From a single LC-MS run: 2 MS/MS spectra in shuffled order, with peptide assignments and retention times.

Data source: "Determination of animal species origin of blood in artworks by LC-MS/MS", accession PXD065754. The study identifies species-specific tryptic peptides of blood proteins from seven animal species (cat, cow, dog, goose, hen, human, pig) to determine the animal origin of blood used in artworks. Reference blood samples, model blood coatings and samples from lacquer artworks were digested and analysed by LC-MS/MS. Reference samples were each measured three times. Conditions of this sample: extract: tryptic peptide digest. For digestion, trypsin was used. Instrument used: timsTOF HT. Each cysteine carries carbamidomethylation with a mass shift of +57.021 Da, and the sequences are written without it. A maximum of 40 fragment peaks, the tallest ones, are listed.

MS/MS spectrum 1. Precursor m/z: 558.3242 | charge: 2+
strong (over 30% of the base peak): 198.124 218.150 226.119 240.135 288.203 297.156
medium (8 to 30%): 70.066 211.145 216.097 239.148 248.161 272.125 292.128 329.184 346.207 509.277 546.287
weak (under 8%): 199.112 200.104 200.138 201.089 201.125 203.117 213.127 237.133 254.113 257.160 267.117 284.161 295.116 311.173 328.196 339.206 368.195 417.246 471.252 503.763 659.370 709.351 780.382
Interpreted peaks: 288.203: y2 | 417.246: y3 | 546.287: y4 | 659.370: y5 | 201.125: b2 | 329.184: b3 | 311.173: b3-H2O
Potential peptides: {"LSQKLEEIR": "very strong"}
RT (min): 27.6

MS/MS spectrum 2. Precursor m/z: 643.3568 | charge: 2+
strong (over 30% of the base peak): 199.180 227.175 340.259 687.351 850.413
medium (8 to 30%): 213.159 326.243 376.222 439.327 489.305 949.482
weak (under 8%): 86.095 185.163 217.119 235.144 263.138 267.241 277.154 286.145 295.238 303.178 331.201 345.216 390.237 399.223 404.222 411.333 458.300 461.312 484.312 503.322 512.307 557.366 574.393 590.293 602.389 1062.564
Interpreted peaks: 303.178: y2 | 404.222: y3 | 590.293: y4 | 687.351: y5 | 227.175: b2 | 340.259: b3 | 439.327: b4 | 199.180: a2 | 411.333: a4 | 185.163: internal IV-CO | 213.159: internal IV | 326.243: internal LIV | 86.095: imm. L/I
Potential peptides: {"LLIVCPWTQR": "very strong"}
RT (min): 66.2